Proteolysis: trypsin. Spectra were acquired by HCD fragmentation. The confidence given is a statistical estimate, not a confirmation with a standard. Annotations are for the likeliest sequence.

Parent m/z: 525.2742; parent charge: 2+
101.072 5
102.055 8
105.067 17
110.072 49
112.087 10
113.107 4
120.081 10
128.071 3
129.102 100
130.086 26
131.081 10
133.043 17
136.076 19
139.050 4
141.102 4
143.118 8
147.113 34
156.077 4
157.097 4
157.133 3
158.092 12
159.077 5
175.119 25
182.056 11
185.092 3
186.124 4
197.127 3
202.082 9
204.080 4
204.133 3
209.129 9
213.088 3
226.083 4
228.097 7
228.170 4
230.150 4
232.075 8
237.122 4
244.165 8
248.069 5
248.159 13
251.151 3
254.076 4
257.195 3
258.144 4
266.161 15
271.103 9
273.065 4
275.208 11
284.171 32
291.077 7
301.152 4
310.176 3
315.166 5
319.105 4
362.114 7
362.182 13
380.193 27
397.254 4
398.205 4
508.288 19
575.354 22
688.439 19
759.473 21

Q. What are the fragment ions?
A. [(147.113, "y1 +K"), (275.208, "y2 +K"), (575.354, "y5 +SNV"), (688.439, "y6 +I"), (759.473, "y7 +A"), (291.077, "b2 +[Carbamyl]-SC[Carbamidomethyl]"), (362.114, "b3 +A"), (129.102, "y1-H2O"), (130.086, "y1-NH3"), (273.065, "b2-H2O"), (301.152, "internal-SNV"), (315.166, "internal-ISN"), (133.043, "immonium C(cam)")]

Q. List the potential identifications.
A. [Carbamyl]-SC[Carbamidomethyl]AISNVKK
Match confidence: near certain

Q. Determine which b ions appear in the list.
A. b2 and b3.

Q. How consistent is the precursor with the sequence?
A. Calculation gives m/z 525.2740, hence an error of +0.3 ppm.

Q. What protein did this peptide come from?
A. Cytosolic 10-formyltetrahydrofolate dehydrogenase (ALDH1L1, O75891), residues 661 to 669.

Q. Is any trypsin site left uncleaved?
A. 1 in total, after K8.